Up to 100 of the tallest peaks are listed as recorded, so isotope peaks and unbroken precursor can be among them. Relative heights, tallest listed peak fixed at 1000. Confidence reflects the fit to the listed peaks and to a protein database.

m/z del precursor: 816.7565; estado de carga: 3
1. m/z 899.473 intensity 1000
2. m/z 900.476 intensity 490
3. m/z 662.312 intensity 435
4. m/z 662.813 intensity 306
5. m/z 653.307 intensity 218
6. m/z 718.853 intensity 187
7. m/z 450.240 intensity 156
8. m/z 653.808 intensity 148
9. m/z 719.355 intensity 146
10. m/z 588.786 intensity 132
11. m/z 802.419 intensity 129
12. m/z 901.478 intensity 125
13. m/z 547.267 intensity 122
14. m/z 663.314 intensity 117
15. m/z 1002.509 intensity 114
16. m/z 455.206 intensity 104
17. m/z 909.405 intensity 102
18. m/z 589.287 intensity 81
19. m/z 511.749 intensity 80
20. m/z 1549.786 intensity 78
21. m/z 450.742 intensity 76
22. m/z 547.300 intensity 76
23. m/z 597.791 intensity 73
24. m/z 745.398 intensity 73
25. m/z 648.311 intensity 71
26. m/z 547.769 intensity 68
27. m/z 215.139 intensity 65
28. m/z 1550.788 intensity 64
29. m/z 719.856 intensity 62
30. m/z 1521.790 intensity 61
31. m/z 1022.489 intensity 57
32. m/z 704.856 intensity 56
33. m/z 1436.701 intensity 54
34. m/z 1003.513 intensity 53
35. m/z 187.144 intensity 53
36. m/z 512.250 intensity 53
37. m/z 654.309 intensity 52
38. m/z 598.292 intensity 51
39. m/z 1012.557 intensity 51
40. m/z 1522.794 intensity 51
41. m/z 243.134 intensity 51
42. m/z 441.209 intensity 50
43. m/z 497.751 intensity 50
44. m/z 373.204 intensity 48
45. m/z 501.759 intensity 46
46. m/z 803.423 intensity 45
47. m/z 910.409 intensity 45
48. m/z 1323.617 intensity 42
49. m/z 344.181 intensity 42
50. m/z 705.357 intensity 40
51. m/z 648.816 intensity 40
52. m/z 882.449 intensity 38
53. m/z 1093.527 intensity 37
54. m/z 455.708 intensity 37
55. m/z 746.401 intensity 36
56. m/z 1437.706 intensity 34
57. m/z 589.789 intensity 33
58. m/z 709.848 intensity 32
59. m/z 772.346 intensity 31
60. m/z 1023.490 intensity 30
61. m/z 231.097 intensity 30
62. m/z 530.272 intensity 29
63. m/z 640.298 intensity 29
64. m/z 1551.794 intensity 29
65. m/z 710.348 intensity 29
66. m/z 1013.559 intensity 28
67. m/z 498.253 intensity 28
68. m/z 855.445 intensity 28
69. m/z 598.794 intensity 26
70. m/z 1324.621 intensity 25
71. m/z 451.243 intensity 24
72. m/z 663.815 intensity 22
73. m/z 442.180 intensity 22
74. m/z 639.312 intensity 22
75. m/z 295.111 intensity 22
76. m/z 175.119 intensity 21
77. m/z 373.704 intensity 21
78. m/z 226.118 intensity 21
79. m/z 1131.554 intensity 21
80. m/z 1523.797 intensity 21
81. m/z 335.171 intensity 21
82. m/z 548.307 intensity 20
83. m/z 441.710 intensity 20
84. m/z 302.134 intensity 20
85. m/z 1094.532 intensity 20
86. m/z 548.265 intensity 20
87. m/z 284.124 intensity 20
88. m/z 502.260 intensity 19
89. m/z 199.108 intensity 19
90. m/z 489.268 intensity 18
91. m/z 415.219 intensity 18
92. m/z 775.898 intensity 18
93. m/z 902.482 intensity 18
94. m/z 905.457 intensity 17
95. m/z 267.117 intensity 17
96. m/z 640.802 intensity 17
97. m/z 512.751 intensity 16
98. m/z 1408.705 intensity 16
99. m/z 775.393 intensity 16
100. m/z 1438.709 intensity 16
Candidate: LEEERDHIATELIPGPTPQFR (99%)
Mods: none | Elemental formula: C108H170N30O35 | Calculated mass: 2447.2445 Da | Mass error: +1.3 ppm | Share of listed intensity explained: 85% | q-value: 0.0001 | Residues whose order the peaks leave open: L1-E2, E3-D6, P16-T17, P18-F20
Peak identities: 175.119: y1 | 547.300: y4 | 745.398: y6 | 373.204: y6++ | 802.419: y7 | 899.473: y8 | 1012.557: y9 | 243.134: b2 | 772.346: b6 | 909.405: b7 | 455.206: b7++ | 1022.489: b8 | 511.749: b8++ | 1093.527: b9 | 547.267: b9++ | 597.791: b10++ | 1323.617: b11 | 662.312: b11++ | 1436.701: b12 | 718.853: b12++ | 1549.786: b13 | 775.393: b13++ | 530.272: y4-NH3 | 882.449: y8-NH3 | 639.312: b5-H2O | 640.298: b5-NH3 | 588.786: b10-H2O++ | 653.307: b11-H2O++ | 709.848: b12-H2O++ | 215.139: a2 | 344.181: a3 | 1408.705: a12 | 1521.790: a13 | 199.108: internal-PT | 226.118: internal-PQ | 231.097: internal-TE | 284.124: internal-ATE-H2O | 302.134: internal-ATE | 415.219: internal-IATE | 373.704: y6++ 13C | 455.708: b7++ 13C | 512.250: b8++ 13C | 512.751: b8++ 13C2 | 547.769: b9++ 13C | 548.265: b9++ 13C2 | 548.307: y4 13C | 589.287: b10-H2O++ 13C | 589.789: b10-H2O++ 13C2 | 598.292: b10++ 13C | 598.794: b10++ 13C2 | 653.808: b11-H2O++ 13C | 654.309: b11-H2O++ 13C2 | 662.813: b11++ 13C | 663.314: b11++ 13C2 | 663.815: b11++ 13C3 | 710.348: b12-H2O++ 13C | 719.355: b12++ 13C | 719.856: b12++ 13C2 | 746.401: y6 13C | 775.898: b13++ 13C | 803.423: y7 13C | 900.476: y8 13C | 901.478: y8 13C2 | 902.482: y8 13C3 | 910.409: b7 13C | 1013.559: y9 13C | 1023.490: b8 13C | 1094.532: b9 13C | 1324.621: b11 13C | 1437.706: b12 13C | 1438.709: b12 13C2 | 1522.794: a13 13C | 1523.797: a13 13C2 | 1550.788: b13 13C | 1551.794: b13 13C2

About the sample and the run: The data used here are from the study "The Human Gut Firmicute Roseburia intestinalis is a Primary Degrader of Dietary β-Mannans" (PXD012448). The material is from Roseburia intestinalis L1-82. Recorded for this sample: strain: L1-82; genome: PRJNA30005; medium: YCFA with 0.5% glucose; time: mid-exponential phase. Digestion protease: trypsin. Mass spectrometer: Q Exactive. Fragmentation method: HCD.